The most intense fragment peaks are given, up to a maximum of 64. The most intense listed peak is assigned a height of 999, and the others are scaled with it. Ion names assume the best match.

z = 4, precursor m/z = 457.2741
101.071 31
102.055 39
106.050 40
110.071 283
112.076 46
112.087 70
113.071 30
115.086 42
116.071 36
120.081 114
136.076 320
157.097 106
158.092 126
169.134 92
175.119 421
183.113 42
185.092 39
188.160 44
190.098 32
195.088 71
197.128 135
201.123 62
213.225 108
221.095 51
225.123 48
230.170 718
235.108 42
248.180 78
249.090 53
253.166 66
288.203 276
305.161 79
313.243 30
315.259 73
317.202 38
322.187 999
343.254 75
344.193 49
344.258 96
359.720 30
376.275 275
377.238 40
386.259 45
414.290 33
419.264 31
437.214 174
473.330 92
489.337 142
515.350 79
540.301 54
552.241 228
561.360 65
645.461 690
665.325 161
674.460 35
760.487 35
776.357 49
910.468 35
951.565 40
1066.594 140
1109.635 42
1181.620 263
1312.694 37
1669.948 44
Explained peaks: immonium R-17 112.087, immonium Y 136.076, cleaved tag 230.170, b1 317.202, y1 376.275, b3^2 419.264, y2-17 515.350, y3 645.461, b2 674.460, y4 760.487, b4 951.565, b5 1066.594, b6 1181.620
Interpretation: [TMT6plex]-SK[TMT6plex]YNDDIRK[TMT6plex] (0.99)
Modified residues: a TMT 6/10/11-plex tag on the N-terminus, a TMT 6/10/11-plex tag on K2 and a TMT 6/10/11-plex tag on K9
From protein: Mitochondrial fission 1 protein (FIS1, Q9Y3D6)

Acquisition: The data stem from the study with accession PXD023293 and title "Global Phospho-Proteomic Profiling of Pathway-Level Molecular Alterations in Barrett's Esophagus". The specimen is from Homo sapiens. Sample details: material: esophageal biopsy; multiplexed: Barrett's esophagus, paired adjacent normal and non-Barrett's control biopsies. Digest: trypsin. MS/MS acquired on Q Exactive HF-X. These are deconvoluted peaks, so an ion of higher charge, the precursor included, can appear at its 1+ m/z.